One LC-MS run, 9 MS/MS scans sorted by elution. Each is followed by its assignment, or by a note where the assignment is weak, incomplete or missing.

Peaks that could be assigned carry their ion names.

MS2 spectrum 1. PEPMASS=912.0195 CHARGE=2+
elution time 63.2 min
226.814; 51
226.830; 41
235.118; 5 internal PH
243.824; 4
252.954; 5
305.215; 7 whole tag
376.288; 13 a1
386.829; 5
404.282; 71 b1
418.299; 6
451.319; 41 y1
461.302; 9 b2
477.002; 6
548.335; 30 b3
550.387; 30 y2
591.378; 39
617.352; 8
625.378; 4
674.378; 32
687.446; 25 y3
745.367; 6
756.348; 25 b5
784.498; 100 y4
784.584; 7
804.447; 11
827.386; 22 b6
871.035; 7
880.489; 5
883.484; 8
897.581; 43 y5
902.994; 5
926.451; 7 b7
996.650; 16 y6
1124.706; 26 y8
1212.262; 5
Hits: {"[TMTpro]-VGSC[Trioxidation]GAVLPHVK[TMTpro]": "90%"}
Molecular formula: C67[13C]14H137N17[15N]4O23S; Explained intensity: 65%

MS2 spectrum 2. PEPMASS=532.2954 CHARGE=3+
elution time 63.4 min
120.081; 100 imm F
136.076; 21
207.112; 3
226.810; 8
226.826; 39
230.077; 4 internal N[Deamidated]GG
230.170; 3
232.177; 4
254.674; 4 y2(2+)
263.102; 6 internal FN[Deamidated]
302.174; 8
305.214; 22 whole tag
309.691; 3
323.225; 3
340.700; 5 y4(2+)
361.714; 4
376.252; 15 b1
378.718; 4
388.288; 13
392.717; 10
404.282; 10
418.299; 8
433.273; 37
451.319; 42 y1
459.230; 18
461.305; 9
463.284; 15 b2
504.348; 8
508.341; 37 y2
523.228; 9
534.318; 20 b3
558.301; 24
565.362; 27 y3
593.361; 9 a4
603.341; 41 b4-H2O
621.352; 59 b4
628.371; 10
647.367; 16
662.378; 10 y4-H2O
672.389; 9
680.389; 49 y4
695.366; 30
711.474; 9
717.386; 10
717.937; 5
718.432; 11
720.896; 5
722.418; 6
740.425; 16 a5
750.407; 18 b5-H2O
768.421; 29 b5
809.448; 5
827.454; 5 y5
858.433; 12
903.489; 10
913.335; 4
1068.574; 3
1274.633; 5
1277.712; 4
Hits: {"[TMTpro]-ASASFFN[Deamidated]GGK[TMTpro]": "90%"}
Molecular formula: C60[13C]14H113N13[15N]4O21; Explained intensity: 57%

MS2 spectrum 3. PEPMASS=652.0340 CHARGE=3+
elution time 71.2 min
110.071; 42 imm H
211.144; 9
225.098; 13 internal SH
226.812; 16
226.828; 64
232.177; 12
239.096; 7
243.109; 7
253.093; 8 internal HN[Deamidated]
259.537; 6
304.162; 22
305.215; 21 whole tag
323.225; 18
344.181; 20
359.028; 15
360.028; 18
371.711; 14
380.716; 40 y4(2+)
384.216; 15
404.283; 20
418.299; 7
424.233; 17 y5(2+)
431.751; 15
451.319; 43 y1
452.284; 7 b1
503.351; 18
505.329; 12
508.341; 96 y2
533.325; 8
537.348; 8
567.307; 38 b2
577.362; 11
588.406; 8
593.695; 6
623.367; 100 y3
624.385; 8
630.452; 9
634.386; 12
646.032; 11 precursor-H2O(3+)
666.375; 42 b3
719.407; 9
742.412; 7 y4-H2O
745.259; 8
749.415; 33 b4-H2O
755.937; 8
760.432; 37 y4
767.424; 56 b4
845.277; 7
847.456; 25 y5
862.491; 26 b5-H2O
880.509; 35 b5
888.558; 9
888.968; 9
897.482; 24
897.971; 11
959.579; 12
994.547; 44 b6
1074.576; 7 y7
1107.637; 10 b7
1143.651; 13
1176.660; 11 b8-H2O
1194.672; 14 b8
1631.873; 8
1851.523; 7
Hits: {"[TMTpro]-FDVTINLSHN[Deamidated]GK[TMTpro]": "90%", "[TMTpro]-FDVTLNLSHN[Deamidated]GK[TMTpro]": "10%"}
These differ only by I and L, which have the same mass.
Molecular formula: C75[13C]14H142N18[15N]4O26; Explained intensity: 61%

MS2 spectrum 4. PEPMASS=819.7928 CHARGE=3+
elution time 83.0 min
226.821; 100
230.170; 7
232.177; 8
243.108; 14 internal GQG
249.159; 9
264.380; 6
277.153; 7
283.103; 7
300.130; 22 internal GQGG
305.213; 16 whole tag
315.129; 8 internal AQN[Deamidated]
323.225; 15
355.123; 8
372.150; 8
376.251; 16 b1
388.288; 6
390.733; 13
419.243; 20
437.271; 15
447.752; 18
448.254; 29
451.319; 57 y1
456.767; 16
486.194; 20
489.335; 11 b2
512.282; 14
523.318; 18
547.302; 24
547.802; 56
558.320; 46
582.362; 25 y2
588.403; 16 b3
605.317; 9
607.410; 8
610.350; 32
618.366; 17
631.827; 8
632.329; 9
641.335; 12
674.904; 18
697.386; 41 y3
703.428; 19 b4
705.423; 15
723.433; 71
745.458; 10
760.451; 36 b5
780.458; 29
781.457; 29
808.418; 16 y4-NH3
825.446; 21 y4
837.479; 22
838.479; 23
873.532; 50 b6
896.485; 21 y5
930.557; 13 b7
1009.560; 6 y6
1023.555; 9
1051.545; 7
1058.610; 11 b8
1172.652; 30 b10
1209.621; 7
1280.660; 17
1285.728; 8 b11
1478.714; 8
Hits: {"[TMTpro]-ALVDGIGQGGIYLAQN[Deamidated]MK[TMTpro]": "98%"}
Molecular formula: C97[13C]14H183N23[15N]4O32S; Explained intensity: 36%; Protein: MaoC family protein (maoC, Q6MPS9)

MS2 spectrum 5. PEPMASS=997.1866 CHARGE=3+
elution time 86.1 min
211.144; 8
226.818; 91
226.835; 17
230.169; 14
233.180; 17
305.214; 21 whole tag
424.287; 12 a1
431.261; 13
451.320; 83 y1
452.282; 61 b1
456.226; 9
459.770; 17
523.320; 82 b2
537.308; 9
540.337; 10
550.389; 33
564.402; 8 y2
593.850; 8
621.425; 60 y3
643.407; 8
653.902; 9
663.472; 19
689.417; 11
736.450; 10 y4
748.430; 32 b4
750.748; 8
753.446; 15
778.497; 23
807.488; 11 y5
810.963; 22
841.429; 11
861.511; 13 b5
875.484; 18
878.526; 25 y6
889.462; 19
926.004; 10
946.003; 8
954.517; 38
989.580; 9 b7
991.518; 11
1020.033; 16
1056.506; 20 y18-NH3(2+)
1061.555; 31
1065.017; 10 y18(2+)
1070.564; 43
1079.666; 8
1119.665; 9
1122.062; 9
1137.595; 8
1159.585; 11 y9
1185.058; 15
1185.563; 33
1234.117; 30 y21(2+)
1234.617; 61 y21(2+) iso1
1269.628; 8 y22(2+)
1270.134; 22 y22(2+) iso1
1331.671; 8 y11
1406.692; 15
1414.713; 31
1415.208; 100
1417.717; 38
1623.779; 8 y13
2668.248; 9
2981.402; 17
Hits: {"[TMTpro]-FAPQLGATLYYETASGDAADGLK[TMTpro] plus a sodium ion in place of a proton (+21.982 Da), site not determined": "90%"}
Protein: Outer membrane protein beta-barrel domain-containing protein (Bd0293, Q6MR08)

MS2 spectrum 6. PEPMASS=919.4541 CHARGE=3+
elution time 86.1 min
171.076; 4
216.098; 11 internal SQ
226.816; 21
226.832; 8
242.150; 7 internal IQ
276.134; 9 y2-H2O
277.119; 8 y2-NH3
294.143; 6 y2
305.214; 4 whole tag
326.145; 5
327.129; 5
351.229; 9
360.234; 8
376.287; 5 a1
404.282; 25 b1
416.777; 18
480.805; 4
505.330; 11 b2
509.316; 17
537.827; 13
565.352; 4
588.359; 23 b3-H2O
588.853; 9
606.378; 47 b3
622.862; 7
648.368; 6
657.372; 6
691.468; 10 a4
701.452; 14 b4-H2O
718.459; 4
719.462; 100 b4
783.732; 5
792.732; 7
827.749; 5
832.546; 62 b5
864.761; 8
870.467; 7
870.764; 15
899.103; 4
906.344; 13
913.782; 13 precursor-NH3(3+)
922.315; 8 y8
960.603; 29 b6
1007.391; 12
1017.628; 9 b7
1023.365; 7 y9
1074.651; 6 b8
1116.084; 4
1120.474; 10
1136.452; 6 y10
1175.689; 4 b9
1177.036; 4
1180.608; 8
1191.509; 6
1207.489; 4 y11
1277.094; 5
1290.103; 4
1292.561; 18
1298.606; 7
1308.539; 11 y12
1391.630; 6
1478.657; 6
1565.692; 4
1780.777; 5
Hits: {"[TMTpro]-VTTIIQGGTSSVTALTGSTEESQF with a calcium ion in place of two protons (+37.947 Da) (unlocalised)": "90%"}

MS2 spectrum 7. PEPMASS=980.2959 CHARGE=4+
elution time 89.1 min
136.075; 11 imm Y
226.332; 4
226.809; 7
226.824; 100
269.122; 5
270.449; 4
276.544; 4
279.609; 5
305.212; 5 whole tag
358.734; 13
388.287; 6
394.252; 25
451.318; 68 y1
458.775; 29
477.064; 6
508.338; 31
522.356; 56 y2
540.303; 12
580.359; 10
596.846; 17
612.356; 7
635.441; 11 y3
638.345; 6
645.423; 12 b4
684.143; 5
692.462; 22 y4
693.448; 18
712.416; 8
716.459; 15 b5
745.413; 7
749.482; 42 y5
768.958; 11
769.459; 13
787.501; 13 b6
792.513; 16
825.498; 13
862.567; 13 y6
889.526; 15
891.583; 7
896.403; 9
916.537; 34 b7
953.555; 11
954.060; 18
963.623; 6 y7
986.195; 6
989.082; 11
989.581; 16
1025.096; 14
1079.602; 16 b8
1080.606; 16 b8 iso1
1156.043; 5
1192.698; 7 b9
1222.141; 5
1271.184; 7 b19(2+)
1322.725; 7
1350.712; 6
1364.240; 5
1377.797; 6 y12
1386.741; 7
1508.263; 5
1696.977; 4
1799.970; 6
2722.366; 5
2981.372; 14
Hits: {"[TMTpro]-GLGIAAEYIEGSLDNSDK[TMTpro]VSAANATLGGLAK[TMTpro]": "90%"}
Molecular formula: C153[13C]21H288N38[15N]6O56; Explained intensity: 39%; Protein: Porin (Bd0574, Q6MQA4)

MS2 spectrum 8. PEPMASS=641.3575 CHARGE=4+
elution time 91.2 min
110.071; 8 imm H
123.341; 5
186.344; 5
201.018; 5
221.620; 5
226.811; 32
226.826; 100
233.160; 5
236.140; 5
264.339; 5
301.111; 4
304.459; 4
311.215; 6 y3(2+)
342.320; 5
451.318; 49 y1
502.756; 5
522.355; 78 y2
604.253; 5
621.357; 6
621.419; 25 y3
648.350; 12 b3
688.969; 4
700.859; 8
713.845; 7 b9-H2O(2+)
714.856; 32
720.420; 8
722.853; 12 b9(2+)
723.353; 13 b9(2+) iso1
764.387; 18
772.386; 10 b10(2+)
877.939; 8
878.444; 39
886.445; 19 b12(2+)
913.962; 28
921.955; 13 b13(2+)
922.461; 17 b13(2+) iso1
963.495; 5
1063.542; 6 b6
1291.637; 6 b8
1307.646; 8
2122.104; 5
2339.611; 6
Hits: {"[TMTpro]-EVDWTQLDH[Oxidation]VIDAVVAK[TMTpro]": "35%", "[TMTpro]-EVDW[Oxidation]TQLDHVIDAVVAK[TMTpro]": "30%"}
Positional isomers that this scan does not fully resolve.

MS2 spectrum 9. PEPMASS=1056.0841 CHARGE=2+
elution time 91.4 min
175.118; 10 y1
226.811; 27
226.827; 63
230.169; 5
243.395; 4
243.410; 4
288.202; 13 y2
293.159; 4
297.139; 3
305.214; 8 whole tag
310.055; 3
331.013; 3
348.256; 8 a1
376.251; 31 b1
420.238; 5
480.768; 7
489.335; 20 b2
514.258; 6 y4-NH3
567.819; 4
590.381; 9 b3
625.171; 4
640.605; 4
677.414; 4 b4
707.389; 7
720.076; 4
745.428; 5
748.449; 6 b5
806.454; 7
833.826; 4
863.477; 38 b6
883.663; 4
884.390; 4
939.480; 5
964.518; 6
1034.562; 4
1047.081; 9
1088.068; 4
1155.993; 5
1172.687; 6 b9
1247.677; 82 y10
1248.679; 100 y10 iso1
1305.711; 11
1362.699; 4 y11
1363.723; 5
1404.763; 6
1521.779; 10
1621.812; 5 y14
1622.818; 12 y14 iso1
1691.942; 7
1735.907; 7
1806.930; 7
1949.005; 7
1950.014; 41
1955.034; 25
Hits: {"[TMTpro]-ALTSADPLVMYLNEIR as its M+1 isotope": "99%"}
Molecular formula: C88[13C]7H157N21[15N]2O28S; Explained intensity: 52%; Protein: RNA polymerase sigma factor (rp32, Q6MI57)

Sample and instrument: Protein cleavage by trypsin. Mass spectrometer used: Orbitrap Fusion Lumos.